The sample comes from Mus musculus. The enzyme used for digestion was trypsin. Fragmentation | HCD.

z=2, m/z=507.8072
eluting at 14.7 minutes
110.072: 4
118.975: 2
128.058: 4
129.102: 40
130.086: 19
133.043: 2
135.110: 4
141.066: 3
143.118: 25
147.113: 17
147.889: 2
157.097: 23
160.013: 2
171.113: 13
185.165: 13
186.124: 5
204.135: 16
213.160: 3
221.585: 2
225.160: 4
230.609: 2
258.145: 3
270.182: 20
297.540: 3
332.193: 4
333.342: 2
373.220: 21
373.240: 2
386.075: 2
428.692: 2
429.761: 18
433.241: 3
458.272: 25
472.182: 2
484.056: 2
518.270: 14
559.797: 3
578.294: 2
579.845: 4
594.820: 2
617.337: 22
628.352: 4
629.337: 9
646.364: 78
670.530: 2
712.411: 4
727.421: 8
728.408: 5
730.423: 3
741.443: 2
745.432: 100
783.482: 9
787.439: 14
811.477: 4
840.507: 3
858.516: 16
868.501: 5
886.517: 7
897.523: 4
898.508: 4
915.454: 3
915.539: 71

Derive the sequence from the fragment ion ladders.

From precursor m/z 507.8072 and charge 2+, the neutral mass comes to 1013.600 Da.

Stepping through the y ions from the C-terminus, beginning from water plus a proton (19.018):
y1 147.113: +128.095 = K
y2 204.135: +57.022 = G
y(n) 332.193: +128.058 = a gap that may be Q, or A + G (this step gives no order)
y(n) 433.241: +101.048 = T
y(n) 646.364: +213.123 = a gap that may be G + R, or N + V (this step gives no order)
y(n) 745.432: +99.068 = V
y(n) 858.516: +113.084 = L/I
y(n) 915.539: +57.023 = G
What is left from the last y ion to MH+: 99.07 = V

b ladder, starting at 1.007 for a proton, read from the N-terminus:
b(n) 157.097: +156.090 = a gap that may be R, or G + V (this step gives no order)
b(n) 270.182: +113.085 = L/I
b(n) 811.477: +541.295 = residues left unassigned
b(n) 868.501: +57.024 = G
Interval from the last b ion to the full peptide (MH+ less H2O): 128.10 = K

Together the steps give VGLV<213.123>T<128.058>GK, with each open stretch written as its mass. L stands for leucine or isoleucine, which have the same mass.

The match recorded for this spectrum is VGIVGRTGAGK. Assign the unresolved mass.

The gap of 213.123 is GR, calculated 213.123.
The gap of 128.058 is GA, calculated 128.059.
Its calculated mass is 1013.598 Da, and the precursor gives 1013.600.

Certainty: confident
Fragment matches: 745.432 is y8; 646.364 is y7; 915.539 is y10; 129.102 is a2; 458.272 is y10++; 143.118 is GI-CO internal; 157.097 is b2; 373.220 is y8++; 270.182 is b3; 130.086 is y1-NH3; 429.761 is y9++; 147.113 is y1; 858.516 is y9; 204.135 is y2; 185.165 is IV-CO internal; 171.113 is GI internal; 783.482 is a9; 629.337 is y7-NH3; 727.421 is y8-H2O; 186.124 is y2-H2O; 868.501 is b10; 728.408 is y8-NH3; 332.193 is y4; 628.352 is y7-H2O; 898.508 is y10-NH3; 897.523 is y10-H2O; 811.477 is b9; 213.160 is IV internal; 258.145 is y3-NH3; 433.241 is y5; 840.507 is y9-H2O